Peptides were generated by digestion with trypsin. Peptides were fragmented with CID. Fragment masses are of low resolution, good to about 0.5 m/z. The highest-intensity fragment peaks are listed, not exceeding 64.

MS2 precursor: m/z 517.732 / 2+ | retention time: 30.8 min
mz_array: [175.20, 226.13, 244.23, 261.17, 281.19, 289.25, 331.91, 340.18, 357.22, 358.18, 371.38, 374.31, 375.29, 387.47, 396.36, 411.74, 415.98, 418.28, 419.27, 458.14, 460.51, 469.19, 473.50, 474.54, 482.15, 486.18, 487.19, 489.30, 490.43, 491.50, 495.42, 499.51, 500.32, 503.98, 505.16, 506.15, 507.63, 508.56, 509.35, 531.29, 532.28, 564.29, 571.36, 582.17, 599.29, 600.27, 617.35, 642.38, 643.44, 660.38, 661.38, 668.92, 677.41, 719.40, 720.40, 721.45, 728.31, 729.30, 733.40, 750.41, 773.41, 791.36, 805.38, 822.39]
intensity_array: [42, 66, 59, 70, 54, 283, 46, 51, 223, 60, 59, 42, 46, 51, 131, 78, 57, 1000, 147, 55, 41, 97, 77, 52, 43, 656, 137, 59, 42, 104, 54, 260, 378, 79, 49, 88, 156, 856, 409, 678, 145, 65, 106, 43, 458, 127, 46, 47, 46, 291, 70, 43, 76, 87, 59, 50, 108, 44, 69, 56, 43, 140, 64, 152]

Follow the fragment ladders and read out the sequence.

The precursor has m/z 517.732 and charge 2+, which gives a neutral mass of 1033.449 Da.

y series, C-terminal end first, starting from the mass of water plus a proton (19.018):
y1 175.20: +156.18 = R
y2 289.25: +114.05 = N
y3 418.28: +129.03 = E
y4 531.29: +113.01 = L/I
y5 660.38: +129.09 = E
y6 791.36: +130.98 = M
From the final y ion to the whole peptide (MH+): 243.10 = a gap that fits D + K/Q, or E + N, or G + W, or R + S (order open)

Reading from the N-terminal end, the b series starts at a proton (1.007):
b2 244.23: +243.22 = a gap that fits D + K/Q, or E + N, or G + W, or R + S (order open)
b3 375.29: +131.06 = M
b5 617.35: +242.06 = a gap that fits E + L/I, or K/Q + N (order open)
Difference between MH+ less water and the last b ion: 399.10 = an unread stretch

Sequence with mass gaps: <243.22>MELENR. Read L as L or I.

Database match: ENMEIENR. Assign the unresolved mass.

EN weighs 243.086, for the gap of 243.22.
Total: 1033.450 Da calculated, 1033.449 Da from the precursor.

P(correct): 99%
Matched peaks:
| m/z | ion |
|---|---|
| 175.20 | y1 |
| 289.25 | y2 |
| 418.28 | y3 |
| 531.29 | y4 |
| 660.38 | y5 |
| 791.36 | y6 |
| 396.36 | y6(2+) |
| 244.23 | b2 |
| 375.29 | b3 |
| 617.35 | b5 |
| 642.38 | y5-H2O |
| 773.41 | y6-H2O |
| 226.13 | b2-H2O |
| 357.22 | b3-H2O |
| 486.18 | b4-H2O |
| 599.29 | b5-H2O |
| 728.31 | b6-H2O |
| 508.56 | parent-H2O(2+) |
| 419.27 | y3 M+1 |
| 532.28 | y4 M+1 |
| 661.38 | y5 M+1 |